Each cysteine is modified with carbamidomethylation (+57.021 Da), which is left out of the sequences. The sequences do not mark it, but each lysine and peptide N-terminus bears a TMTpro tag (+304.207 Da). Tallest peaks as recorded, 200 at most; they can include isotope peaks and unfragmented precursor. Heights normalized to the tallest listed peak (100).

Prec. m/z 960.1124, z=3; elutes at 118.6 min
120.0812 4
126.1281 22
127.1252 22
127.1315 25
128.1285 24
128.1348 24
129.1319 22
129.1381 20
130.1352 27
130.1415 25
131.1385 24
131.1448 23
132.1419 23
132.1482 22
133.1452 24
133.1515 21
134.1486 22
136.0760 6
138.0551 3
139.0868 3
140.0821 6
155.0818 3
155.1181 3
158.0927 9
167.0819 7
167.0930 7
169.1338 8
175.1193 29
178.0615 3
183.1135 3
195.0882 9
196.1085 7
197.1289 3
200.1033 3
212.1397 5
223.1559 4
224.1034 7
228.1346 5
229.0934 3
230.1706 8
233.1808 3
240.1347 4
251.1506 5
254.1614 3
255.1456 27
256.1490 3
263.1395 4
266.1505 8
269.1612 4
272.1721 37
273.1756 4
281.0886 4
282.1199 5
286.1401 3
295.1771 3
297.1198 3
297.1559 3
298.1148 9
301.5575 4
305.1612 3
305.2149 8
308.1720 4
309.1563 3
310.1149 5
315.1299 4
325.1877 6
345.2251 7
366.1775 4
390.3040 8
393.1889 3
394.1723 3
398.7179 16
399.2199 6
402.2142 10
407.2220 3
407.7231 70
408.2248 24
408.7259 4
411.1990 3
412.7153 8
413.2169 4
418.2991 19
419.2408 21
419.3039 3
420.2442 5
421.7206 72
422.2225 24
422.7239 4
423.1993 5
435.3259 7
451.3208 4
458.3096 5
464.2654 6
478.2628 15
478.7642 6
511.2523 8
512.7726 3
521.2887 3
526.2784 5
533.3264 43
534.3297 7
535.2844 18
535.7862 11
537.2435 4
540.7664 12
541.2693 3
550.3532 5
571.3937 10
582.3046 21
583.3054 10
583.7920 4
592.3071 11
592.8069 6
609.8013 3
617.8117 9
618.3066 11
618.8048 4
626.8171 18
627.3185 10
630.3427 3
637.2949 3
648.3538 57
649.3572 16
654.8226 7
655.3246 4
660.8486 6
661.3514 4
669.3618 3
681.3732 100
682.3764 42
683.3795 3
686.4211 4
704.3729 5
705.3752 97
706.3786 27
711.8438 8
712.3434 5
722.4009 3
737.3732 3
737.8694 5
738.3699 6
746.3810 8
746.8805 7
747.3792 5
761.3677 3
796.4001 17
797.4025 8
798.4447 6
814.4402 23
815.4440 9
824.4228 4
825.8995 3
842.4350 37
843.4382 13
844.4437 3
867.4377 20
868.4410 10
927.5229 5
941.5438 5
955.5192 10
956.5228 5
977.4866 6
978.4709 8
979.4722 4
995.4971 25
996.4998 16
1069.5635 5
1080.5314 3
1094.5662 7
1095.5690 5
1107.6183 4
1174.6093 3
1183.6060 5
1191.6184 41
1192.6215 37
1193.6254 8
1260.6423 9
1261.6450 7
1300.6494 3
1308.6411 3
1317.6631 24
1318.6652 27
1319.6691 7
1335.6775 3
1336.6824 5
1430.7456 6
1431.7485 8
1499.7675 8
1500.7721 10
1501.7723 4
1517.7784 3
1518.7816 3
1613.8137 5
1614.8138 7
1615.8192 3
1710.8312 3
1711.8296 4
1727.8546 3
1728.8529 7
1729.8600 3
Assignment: LDDGHLNNS[+79.9663]LGS[+79.9663]PVQADVYFPR
Conf.: 99%
PTMs: phosphorylation on S9 and phosphorylation on S12; Precursor error: +3.2 ppm; Share of listed intensity explained: 76%; Backbone bonds with an ion: 18 of 21; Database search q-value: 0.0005
Marked peaks:
mz,ion
120.08,imm. F
126.13,tag reporter
127.13,tag reporter
127.13,tag reporter
128.13,tag reporter
128.13,tag reporter
129.13,tag reporter
129.14,tag reporter
130.14,tag reporter
130.14,tag reporter
131.14,tag reporter
131.14,tag reporter
132.14,tag reporter
132.15,tag reporter
133.15,tag reporter
133.15,tag reporter
134.15,tag reporter
136.08,imm. Y
158.09,y1-NH3
167.09,int GH-CO
169.13,int PV-CO
175.12,y1
195.09,int GH
197.13,int PV
200.10,int QA
223.16,int HL-CO
228.13,int LN
229.09,int NN
251.15,int HL
254.16,y2-H2O
255.15,y2-NH3
256.15,y2-NH3 13C
263.14,int VY
272.17,y2
273.18,y2 13C
281.09,int S[+79.9663]L
286.14,int ADV
305.21,cleaved tag
308.17,int GHL
310.11,int DGH
315.13,int QAD
325.19,int PVQ
390.30,a1
402.21,y3-NH3
412.72,b5-H2O++
413.22,b5-H2O++ 13C
418.30,b1
419.24,y3
419.30,b1 13C
420.24,y3 13C
421.72,b5++
422.22,b5++ 13C
422.72,b5++ 13C2
423.20,int DGHL
478.26,b6++
478.76,b6++ 13C
511.25,int PVQAD
526.28,b7-H2O++
533.33,b2
534.33,b2 13C
535.28,b7++
535.79,b7++ 13C
582.30,y4
583.31,y4 13C
583.79,b8-NH3++
592.31,b8++
592.81,b8++ 13C
626.82,b9-H3PO4++
627.32,b9-H3PO4++ 13C
630.34,b3-H2O
648.35,b3
649.36,b3 13C
681.37,y5
682.38,y5 13C
683.38,y5 13C2
705.38,b4
706.38,b4 13C
796.40,y6
797.40,y6 13C
814.44,a5
815.44,a5 13C
824.42,b5-H2O
842.44,b5
843.44,b5 13C
844.44,b5 13C2
867.44,y7
868.44,y7 13C
927.52,a6
955.52,b6
956.52,b6 13C
977.49,y8-H2O
978.47,y8-NH3
979.47,y8-NH3 13C
995.50,y8
996.50,y8 13C
1069.56,b7
1094.57,y9
1095.57,y9 13C
1183.61,b8
1191.62,y10
1192.62,y10 13C
1193.63,y10 13C2
1260.64,y11-H3PO4
1261.65,y11-H3PO4 13C
1317.66,y12-H3PO4
1318.67,y12-H3PO4 13C
1319.67,y12-H3PO4 13C2
1430.75,y13-H3PO4
1431.75,y13-H3PO4 13C

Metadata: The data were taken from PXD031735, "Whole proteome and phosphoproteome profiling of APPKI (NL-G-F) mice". Biological source: Mus musculus. The sample: material: brain. Digestion: trypsin. Data were collected with HCD fragmentation on Q Exactive HF.